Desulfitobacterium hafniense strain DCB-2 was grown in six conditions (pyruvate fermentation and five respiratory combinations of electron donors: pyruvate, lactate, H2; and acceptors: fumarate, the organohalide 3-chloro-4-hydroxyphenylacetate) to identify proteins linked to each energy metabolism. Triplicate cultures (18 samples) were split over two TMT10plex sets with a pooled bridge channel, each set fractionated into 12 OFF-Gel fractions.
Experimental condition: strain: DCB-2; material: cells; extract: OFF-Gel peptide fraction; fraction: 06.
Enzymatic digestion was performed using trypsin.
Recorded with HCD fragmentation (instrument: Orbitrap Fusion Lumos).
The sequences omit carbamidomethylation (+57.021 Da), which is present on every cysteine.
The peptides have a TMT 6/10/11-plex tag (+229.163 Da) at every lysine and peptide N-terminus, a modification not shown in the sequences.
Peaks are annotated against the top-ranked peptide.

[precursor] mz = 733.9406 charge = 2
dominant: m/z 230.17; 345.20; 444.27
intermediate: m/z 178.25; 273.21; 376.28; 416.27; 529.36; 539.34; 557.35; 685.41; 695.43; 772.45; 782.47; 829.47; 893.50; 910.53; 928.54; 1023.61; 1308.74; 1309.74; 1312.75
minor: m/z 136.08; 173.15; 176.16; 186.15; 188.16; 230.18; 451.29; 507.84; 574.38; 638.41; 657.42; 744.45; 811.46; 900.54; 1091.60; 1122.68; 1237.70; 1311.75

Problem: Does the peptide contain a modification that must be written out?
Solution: No reportable modification.

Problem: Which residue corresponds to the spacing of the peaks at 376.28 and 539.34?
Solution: It works out to 163.06, which fits tyrosine (Y) (residue mass 163.06).

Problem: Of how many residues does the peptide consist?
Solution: It has 9 residues.

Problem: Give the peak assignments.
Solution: y1+ +K at 376.28, y2+ +Y at 539.34, y3+ +V at 638.41, y4+ +G at 695.43, y5+ +S at 782.47, y6+ +Q at 910.53, y7+ +I at 1023.61, y8+ +V at 1122.68, b1+ +D at 345.20, b2+ +V at 444.27, b3+ +I at 557.35, b4+ +Q at 685.41, b5+ +S at 772.45, b6+ +G at 829.47, b7+ +V at 928.54, b8+ +Y at 1091.60, y6-NH3+ at 893.50, b6-H2O+ at 811.46, a2+ at 416.27, a3+ at 529.36, a4+ at 657.42, a5+ at 744.45, a7+ at 900.54, imm Y at 136.08, whole tag at 230.17

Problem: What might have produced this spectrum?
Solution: DVIQSGVYK
Certainty: firm

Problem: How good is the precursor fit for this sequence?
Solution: Against the calculated m/z of 733.9346, the error is +8.2 ppm.

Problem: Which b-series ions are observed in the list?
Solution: b1, b2, b3, b4, b5, b6, b7 and b8.

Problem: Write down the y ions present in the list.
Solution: y1, y2, y3, y4, y5, y6, y7 and y8.

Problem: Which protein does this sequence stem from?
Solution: histidine kinase (Dhaf_1339, B8G277), residues 127 to 135.